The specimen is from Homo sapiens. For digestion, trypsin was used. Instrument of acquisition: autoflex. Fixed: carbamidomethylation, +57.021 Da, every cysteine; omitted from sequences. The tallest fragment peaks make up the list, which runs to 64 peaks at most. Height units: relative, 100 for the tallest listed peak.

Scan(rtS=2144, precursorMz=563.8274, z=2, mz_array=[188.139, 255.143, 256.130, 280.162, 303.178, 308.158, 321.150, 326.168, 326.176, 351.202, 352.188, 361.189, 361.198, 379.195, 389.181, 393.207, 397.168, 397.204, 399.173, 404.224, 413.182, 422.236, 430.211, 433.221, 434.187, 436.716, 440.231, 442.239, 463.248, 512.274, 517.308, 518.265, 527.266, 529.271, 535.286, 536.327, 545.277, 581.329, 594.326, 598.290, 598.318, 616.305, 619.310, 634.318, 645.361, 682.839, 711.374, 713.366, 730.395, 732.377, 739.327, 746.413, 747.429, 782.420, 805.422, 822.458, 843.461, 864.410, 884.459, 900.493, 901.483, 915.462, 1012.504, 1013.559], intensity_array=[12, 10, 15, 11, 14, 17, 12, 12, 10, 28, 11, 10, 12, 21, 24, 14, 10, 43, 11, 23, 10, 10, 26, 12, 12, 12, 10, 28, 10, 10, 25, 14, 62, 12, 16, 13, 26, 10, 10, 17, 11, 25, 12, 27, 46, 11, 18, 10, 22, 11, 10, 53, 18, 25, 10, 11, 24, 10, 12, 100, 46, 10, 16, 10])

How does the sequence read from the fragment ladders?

In neutral form, the 2+ precursor at m/z 563.8274 has a mass of 1125.640 Da.

Stepping through the y ions from the C-terminus, beginning from water plus a proton (19.018):
y2 303.178: +284.160 = tentatively Q + R, order unknown
y3 404.224: +101.046 = T
y4 517.308: +113.084 = L/I
y5 645.361: +128.053 = Q
y6 746.413: +101.052 = T
y7 843.461: +97.048 = P
y8 900.493: +57.032 = G
y9 1013.559: +113.066 = L/I
Whole peptide (MH+) minus the last y ion: 113.09 = L/I

Putting the steps together: LLGPTQLT<gap 284.160>. This is not a full sequence. L is written for L/I.

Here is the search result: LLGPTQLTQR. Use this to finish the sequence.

284.160 = QR (calculated 284.160)
The peptide's calculated mass is 1125.651 Da.

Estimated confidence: very strong
Peak labels:
| m/z | ion |
|---|---|
| 256.130 | internal GPT |
| 303.178 | y2 |
| 404.224 | y3 |
| 422.236 | y7 2+ |
| 442.239 | y8-NH3 2+ |
| 517.308 | y4 |
| 645.361 | y5 |
| 746.413 | y6 |
| 843.461 | y7 |
| 900.493 | y8 |
| 1013.559 | y9 |